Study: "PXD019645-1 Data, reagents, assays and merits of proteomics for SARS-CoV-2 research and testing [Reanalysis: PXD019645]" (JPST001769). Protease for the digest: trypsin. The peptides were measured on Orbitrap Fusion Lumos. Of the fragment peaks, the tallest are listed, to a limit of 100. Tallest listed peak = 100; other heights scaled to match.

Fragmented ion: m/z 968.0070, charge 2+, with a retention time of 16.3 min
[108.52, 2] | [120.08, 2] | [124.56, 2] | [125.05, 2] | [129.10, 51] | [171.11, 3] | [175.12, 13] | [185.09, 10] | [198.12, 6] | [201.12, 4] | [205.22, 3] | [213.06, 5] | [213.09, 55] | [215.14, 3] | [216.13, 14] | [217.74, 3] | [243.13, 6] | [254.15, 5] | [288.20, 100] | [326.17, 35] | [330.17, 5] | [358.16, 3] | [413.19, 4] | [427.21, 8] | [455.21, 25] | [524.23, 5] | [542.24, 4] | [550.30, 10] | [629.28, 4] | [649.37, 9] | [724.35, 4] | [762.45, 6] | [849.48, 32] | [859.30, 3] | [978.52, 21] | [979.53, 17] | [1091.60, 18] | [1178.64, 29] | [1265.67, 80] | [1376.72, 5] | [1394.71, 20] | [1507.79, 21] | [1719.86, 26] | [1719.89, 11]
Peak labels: y1 175.12; y2 288.20; y4 550.30; y5 649.37; y6 762.45; y7 849.48; y8 978.52; y9 1091.60; y10 1178.64; y11 1265.67; y12 1394.71; y13 1507.79; y15 1719.89; b2 216.13; b2-H2O 198.12; internal PD-CO 185.09; internal SL 201.12; internal PD 213.09; internal LE-CO 215.14; internal LE 243.13; internal PDL 326.17; internal LES 330.17; internal DLE 358.16; internal PDLE 455.21; internal PDLES 542.24; imm. F 120.08
Likeliest peptide: SKPDLESSLESLVFDLR - 0.99
Theoretical neutral mass: 1933.9997 Da; Matched intensity: 78%; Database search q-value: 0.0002; Residues whose order the peaks leave open: S1-K2, P3-D4, F14-D15